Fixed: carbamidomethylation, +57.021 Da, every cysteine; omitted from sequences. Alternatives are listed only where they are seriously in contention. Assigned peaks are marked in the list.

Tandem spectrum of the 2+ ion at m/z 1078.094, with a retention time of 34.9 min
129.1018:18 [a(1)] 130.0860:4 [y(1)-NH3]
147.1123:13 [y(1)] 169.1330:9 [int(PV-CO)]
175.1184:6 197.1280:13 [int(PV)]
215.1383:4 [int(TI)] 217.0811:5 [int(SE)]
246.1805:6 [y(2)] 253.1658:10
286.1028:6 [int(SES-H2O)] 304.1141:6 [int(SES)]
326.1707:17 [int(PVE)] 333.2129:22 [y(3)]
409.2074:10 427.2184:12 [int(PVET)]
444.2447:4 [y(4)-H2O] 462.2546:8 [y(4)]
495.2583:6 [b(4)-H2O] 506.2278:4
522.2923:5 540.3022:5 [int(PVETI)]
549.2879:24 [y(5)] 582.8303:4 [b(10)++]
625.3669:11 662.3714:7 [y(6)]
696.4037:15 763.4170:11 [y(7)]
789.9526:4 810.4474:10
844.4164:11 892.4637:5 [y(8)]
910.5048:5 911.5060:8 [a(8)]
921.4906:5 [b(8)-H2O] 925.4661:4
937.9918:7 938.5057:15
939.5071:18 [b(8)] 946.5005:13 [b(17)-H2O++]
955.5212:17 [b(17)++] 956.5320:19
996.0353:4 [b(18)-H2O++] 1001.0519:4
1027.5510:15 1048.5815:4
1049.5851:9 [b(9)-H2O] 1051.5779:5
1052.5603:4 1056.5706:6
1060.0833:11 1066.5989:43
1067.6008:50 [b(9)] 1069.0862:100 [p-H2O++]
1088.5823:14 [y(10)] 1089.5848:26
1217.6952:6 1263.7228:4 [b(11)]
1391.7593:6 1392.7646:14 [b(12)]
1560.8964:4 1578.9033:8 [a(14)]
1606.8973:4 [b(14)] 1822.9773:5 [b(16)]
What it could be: {"[Carbamyl]-LREALANQKPVETISESVK": "25%", "LREALANQK[Carbamyl]PVETISESVK": "5%"}
The fragments leave the site open.

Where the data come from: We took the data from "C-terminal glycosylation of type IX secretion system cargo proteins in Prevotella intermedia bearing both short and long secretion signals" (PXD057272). The sample was prepared from Prevotella intermedia ATCC 25611 = DSM 20706. Sample details: strain: ATCC 25611; medium: brain-heart infusion and tryptic soy broth with hemin, vitamin K and cysteine; time: 24 h growth. The protein sample was treated with trypsin for digestion. The instrument used was Orbitrap Fusion Lumos.